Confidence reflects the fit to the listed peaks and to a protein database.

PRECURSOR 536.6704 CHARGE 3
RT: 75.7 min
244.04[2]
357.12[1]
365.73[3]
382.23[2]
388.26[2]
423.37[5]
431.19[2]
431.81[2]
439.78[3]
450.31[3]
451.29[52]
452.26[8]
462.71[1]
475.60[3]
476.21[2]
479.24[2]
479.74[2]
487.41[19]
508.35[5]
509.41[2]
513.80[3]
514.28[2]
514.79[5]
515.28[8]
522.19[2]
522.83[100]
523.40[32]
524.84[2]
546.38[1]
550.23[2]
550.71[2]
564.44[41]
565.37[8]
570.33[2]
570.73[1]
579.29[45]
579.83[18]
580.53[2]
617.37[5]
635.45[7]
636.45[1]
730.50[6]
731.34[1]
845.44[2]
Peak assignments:
| m/z | ion |
|---|---|
| 522.83 | b7++ |
| 451.29 | y1 |
| 579.29 | b8++ |
| 564.44 | y2 |
| 487.41 | b6++ or y6-H2O++ |
| 565.37 | y2 iso1 |
| 452.26 | y1 iso1 |
| 635.45 | y3 |
| 730.50 | b4 |
| 423.37 | b5++ |
| 617.37 | b3 |
| 513.80 | b7-H2O++ |
| 365.73 | b4++ |
| 439.78 | y5++ |
| 845.44 | b5 |
| 731.34 | b4 iso1 |
| 636.45 | y3 iso1 |
Top candidate: [+304.2071]-QALLDQALK[+304.2071] - 99%
PTMs: a TMTpro tag on the N-terminus and a TMTpro tag on K9; Molecular formula: C60[13C]14H128N14[15N]4O20; Calculated monoisotopic mass: 1606.9903 Da; Error: -0.6 ppm; Explained intensity: 73%; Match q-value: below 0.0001; Order not shown by the fragments: Q1-L3

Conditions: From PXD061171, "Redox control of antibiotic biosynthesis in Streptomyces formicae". Derived from Streptomyces formicae. Recorded for this sample: material: whole-cell biomass; medium: SFM agar; time: 5 days growth. Digestion enzyme: trypsin. Fragmentation by CID; spectra measured on Orbitrap Eclipse. Fragment tolerance: 0.5 m/z.